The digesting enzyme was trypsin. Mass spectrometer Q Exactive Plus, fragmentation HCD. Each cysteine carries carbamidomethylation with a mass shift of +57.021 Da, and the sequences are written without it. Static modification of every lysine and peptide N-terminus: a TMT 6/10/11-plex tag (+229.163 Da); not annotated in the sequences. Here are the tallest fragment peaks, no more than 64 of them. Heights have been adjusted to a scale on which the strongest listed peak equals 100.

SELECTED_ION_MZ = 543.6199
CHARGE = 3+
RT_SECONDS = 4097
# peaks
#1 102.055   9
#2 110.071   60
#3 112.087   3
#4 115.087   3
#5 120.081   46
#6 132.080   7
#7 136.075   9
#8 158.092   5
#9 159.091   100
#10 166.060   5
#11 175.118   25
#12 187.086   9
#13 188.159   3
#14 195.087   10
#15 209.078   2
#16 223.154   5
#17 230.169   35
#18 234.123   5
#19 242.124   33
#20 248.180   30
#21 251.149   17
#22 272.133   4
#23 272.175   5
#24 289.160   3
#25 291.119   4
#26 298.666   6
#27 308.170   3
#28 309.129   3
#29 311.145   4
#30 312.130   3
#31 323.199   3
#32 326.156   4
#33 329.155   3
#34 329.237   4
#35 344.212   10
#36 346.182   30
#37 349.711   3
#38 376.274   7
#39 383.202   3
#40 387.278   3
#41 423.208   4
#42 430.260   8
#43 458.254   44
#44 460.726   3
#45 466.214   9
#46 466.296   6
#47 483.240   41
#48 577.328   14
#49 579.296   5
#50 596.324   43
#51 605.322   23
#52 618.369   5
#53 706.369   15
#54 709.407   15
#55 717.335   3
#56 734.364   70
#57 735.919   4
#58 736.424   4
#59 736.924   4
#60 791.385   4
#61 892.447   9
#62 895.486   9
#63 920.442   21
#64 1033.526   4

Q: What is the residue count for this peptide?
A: Length: 11 residues.

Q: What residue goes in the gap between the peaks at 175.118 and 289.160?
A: The distance between the peaks is 114.042, which fits the residue mass of asparagine (N), 114.043.

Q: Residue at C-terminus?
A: Residue: arginine (R).

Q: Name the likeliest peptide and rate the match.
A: NNFEWILHGNR
Chance of being right: 99%

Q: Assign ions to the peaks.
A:
m/z 102.055: imm. E
m/z 110.071: imm. H
m/z 112.087: imm. R-NH3
m/z 120.081: imm. F
m/z 158.092: y1-NH3
m/z 159.091: imm. W
m/z 175.118: y1
m/z 195.087: HG internal
m/z 223.154: LH-CO internal
m/z 230.169: cleaved tag
m/z 242.124: y4 2+
m/z 251.149: LH internal
m/z 272.133: y2-NH3
m/z 289.160: y2
m/z 298.666: y5 2+
m/z 308.170: LHG internal
m/z 309.129: HGN internal
m/z 329.155: y3-NH3
m/z 344.212: b1
m/z 346.182: y3
m/z 430.260: a2
m/z 458.254: b2
m/z 466.214: y4-NH3
m/z 483.240: y4
m/z 577.328: a3
m/z 579.296: y5-NH3
m/z 596.324: y5
m/z 605.322: b3
m/z 706.369: a4
m/z 709.407: y6
m/z 717.335: b4-NH3
m/z 734.364: b4
m/z 892.447: a5
m/z 895.486: y7
m/z 920.442: b5
m/z 1033.526: b6

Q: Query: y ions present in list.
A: y1, y2, y3, y4, y5, y6 and y7.

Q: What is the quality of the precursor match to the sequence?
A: Taking 543.6213 as the calculated m/z, the error equals -2.7 ppm.